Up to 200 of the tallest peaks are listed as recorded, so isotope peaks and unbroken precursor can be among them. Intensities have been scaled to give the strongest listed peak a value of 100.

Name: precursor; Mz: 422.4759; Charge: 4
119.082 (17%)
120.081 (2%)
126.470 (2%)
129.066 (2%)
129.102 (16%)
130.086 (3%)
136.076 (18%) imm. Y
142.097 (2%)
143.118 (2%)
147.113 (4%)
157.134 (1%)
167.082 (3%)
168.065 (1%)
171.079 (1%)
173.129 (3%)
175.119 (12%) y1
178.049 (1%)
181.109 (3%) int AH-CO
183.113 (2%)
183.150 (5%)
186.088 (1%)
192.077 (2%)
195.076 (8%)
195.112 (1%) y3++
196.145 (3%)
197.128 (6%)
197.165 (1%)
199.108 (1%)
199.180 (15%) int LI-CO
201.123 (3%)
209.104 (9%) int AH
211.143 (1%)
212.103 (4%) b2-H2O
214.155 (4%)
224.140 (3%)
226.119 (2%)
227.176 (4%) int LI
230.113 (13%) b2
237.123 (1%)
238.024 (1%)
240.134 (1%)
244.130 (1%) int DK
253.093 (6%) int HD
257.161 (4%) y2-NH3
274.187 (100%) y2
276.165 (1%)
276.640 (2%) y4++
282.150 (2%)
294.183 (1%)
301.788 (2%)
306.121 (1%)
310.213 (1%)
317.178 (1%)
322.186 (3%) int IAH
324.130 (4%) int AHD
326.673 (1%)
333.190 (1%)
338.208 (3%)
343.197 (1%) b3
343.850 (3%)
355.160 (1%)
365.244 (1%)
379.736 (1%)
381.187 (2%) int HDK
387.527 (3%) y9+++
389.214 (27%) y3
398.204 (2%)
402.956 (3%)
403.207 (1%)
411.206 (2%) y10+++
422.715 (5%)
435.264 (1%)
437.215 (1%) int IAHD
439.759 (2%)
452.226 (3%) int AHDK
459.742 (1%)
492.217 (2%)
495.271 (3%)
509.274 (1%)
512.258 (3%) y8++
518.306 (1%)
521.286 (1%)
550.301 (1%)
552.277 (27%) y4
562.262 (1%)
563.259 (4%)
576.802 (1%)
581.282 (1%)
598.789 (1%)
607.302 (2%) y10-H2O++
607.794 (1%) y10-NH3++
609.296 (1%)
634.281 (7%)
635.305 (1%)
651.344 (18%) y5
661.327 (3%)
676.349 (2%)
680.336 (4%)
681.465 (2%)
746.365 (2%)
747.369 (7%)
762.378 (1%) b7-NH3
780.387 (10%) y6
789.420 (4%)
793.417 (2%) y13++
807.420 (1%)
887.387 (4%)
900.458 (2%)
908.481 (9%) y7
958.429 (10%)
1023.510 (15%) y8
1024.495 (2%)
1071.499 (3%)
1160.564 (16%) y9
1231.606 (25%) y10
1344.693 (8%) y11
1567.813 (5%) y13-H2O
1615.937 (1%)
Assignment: TQLIAHDKEVYDVR
Probability: 0.99
Precursor mass error: +0.5 ppm
Cleavages seen: 13 of 13
Protein match: Uncharacterized protein (SMACR_07427, A0A8S8ZP71)
Position in protein: 385-398
Species: Sordaria macrospora
Measured neutral mass: 1685.874 Da

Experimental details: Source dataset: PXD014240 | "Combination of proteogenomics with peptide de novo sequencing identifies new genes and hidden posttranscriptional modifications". Derived from Sordaria macrospora. Conditions of this sample: strain: R19027 (wild type); genotype: wild type; genome: PRJNA391581; material: mycelium; time: 7 days; medium: BMM liquid medium; method: trypsin digestion, pH 8. The proteins had been digested by trypsin.